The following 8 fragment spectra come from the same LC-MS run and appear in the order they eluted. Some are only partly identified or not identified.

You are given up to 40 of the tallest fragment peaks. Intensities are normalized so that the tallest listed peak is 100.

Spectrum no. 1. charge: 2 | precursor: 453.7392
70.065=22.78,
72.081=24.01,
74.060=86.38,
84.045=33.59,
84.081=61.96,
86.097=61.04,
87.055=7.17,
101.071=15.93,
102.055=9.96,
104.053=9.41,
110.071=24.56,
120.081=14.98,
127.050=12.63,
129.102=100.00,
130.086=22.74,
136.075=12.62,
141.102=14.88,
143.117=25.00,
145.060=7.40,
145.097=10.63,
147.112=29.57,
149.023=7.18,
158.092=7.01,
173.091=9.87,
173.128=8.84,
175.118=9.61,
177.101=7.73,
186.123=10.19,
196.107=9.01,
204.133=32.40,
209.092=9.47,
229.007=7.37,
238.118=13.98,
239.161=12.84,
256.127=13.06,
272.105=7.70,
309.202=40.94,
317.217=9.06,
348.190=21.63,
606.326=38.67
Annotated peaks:
147.11	y1
204.13	y2
317.22	y3
606.33	y6
129.10	y1-18
130.09	y1-17
186.12	y2-18
145.06	a1
74.06	imm(T)
84.08	imm(K-17)
86.10	imm(L/I)
104.05	imm(M)
Sequence: [+57.0215]-DKGTMLGK
Reliability: medium
Other candidates: DK[+57.0215]GTMLGK - very low; D[+57.0215]KGTMLGK - very low

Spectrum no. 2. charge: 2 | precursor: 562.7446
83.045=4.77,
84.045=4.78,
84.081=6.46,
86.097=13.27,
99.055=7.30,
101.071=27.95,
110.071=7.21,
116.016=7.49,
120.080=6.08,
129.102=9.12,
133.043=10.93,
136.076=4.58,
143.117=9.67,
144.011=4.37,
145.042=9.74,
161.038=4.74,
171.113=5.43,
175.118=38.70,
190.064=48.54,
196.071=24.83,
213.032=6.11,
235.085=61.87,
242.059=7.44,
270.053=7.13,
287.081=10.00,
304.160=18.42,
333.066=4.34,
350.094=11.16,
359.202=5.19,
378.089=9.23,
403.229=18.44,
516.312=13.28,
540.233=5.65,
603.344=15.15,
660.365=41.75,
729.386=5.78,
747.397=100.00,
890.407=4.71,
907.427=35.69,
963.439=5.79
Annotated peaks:
175.12	y1
304.16	y2
403.23	y3
516.31	y4
603.34	y5
660.37	y6
747.40	y7
907.43	y8
378.09	b2
729.39	y7-18
890.41	y8-17
190.06	a1
350.09	a2
84.05	imm(E-18)
86.10	imm(L/I)
133.04	imm(C(cam))
Sequence: [+57.0215]-C[+57.0215]C[+57.0215]SGSLVER
Reliability: fairly high
Other candidates: n/a
Formula: C42H73N15O17S2
Matched intensity: 61%

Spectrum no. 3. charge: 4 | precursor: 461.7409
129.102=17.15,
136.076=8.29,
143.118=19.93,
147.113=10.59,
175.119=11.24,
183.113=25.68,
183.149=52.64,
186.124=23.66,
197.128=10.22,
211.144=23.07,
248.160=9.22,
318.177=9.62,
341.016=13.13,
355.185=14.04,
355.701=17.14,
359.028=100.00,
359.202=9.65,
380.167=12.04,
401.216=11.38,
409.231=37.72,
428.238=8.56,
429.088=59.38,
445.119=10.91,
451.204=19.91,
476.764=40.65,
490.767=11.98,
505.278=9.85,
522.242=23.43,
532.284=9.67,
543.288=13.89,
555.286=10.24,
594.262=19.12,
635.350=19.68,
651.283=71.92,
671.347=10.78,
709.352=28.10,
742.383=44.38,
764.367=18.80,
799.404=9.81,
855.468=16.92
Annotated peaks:
147.11	y1
248.16	y2
543.29	y5
671.35	y6
742.38	y7
855.47	y8
428.24	y8^2+
476.76	y9^2+
318.18	y9^3+
401.22	y15^4+
380.17	b3
451.20	b4
522.24	b5
651.28	b6
764.37	b7
129.10	y1-18
532.28	y10-17^2+
Sequence: [+57.0215]-GQHAAEIQPLAQSHATK
Reliability: medium
Other candidates: GQH[+57.0215]AAEIQPLAQSHATK - very low

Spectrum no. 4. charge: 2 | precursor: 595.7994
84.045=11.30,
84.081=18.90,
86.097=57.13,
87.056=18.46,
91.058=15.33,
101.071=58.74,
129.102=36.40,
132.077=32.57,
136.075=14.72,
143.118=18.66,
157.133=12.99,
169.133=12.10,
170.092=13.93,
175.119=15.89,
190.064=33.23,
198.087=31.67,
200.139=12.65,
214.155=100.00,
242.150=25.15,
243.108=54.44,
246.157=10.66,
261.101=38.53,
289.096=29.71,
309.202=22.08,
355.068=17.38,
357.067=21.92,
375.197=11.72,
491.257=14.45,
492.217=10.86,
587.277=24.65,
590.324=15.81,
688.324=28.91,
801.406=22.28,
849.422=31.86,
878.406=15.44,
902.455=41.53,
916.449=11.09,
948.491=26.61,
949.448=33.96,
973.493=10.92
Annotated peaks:
175.12	y1
491.26	y5
590.32	y6
849.42	y8
948.49	y9
243.11	b2
87.06	a1
84.05	imm(Q-17)
101.07	imm(Q)
Sequence: [+57.0215]-GQVC[+57.0215]VVTGASR
Reliability: medium
Other candidates: n/a

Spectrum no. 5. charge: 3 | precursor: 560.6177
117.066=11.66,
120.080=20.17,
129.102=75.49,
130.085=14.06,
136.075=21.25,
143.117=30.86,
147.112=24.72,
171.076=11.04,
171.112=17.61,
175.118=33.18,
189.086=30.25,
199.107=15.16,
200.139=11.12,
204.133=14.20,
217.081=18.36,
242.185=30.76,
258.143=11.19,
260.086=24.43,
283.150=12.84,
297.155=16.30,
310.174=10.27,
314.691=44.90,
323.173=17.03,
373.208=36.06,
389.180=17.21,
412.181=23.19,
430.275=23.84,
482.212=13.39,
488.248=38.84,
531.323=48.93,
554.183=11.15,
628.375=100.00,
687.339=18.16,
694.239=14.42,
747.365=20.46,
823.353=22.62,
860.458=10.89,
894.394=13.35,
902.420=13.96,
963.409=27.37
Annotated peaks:
175.12	y1
430.28	y4
531.32	y5
628.38	y6
314.69	y6^2+
823.35	b7
412.18	b7^2+
894.39	b8
963.41	b9-18
482.21	b9-18^2+
129.10	a1
242.19	a2
143.12	int. IG-28
171.11	int. IG
199.11	int. PT
258.14	int. TGV
Sequence: [+57.0215]-VIGHDEDASAPTGVVR
Reliability: very low
Other candidates: VIGH[+57.0215]DEDASAPTGVVR - very low

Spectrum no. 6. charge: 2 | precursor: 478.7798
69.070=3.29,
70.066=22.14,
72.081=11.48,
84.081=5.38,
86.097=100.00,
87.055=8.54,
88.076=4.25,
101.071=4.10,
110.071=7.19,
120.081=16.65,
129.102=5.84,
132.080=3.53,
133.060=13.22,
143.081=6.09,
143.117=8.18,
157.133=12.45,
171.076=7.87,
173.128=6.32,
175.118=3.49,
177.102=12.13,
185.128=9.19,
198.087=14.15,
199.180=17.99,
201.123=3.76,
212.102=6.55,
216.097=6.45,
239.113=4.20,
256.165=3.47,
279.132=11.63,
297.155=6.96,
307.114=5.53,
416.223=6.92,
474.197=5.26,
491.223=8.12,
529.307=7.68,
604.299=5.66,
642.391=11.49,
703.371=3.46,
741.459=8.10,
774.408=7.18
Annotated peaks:
175.12	y1
416.22	y4
529.31	y5
642.39	y6
741.46	y7
216.10	b2
198.09	b2-18
297.16	b3-18
87.06	a1
173.13	int. TV-28
201.12	int. TV
70.07	imm(P)
72.08	imm(V)
86.10	imm(L/I)
Sequence: [+57.0215]-GTVLLSGPR
Reliability: medium
Other candidates: n/a

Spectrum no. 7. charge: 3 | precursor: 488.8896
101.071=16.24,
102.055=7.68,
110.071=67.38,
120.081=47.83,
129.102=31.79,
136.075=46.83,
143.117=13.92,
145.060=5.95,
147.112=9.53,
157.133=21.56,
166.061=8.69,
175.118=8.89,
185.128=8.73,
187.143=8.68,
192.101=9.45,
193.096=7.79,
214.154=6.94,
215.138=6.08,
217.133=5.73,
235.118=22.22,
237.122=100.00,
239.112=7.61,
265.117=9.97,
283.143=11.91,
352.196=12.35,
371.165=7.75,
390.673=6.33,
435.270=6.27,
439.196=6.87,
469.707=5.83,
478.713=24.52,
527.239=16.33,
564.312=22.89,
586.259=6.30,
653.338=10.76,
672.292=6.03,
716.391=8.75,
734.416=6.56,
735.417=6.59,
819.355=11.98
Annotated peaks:
371.17	y4
672.29	y7
819.36	y8
478.71	y9^2+
527.24	y10^2+
265.12	b2
469.71	y9-18^2+
237.12	a2
145.06	int. GS
235.12	int. PH
110.07	imm(H)
120.08	imm(F)
136.08	imm(Y)
Sequence: TYFPHFDVSHGSA
Reliability: high
Other candidates: n/a
Formula: C68H89N17O20
Matched intensity: 57%

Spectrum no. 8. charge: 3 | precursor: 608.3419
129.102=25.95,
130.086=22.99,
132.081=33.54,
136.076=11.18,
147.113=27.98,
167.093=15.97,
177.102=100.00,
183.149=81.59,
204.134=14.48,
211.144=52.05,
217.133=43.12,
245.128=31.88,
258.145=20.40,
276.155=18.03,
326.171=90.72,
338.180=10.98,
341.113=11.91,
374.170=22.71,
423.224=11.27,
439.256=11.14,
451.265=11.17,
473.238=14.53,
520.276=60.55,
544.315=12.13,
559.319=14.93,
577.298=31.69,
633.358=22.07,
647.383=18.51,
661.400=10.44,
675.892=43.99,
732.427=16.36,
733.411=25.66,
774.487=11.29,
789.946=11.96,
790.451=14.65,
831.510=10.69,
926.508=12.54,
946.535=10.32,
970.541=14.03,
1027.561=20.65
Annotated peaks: none made
Sequence: none found

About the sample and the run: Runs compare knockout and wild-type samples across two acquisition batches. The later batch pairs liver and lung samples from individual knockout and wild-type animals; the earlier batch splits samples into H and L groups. Sample details: material: liver. The proteins had been digested by trypsin. MS/MS fragmentation: HCD.